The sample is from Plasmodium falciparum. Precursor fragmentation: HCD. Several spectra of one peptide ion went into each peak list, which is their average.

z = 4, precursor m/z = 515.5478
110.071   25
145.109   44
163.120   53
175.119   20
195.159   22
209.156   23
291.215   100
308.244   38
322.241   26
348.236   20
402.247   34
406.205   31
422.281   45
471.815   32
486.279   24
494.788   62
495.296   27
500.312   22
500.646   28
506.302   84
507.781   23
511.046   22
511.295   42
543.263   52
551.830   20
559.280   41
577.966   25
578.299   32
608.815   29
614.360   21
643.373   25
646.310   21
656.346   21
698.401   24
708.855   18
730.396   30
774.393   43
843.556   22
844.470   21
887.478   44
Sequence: (+144.10)-K(+144.10)LIAEVC(+57.02)VQSHSQK(+144.10), 99%
PTMs: an iTRAQ 4-plex tag on the N-terminus, an iTRAQ 4-plex tag on K1, carbamidomethylation on C7 and an iTRAQ 4-plex tag on K14
Molecular formula: C81[13C]9H155N24[15N]3O25S
Theoretical neutral mass: 2058.1621 Da
Backbone bonds with an ion: 8 of 13
Order not fixed by the main ion series: A4-E5, V8-Q9, S10-H11, S12-Q13
Peak identities: 110.071 H immonium; 145.109 whole tag; 209.156 b1++; 291.215 y1; 322.241 b3++; 402.247 y2-NH3; 422.281 b5++; 471.815 b6++; 506.302 y3; 511.046 p-H2O++++; 511.295 p-NH3++++; 551.830 b7++; 559.280 y8++; 608.815 y9++; 708.855 y11++; 730.396 y5; 843.556 b5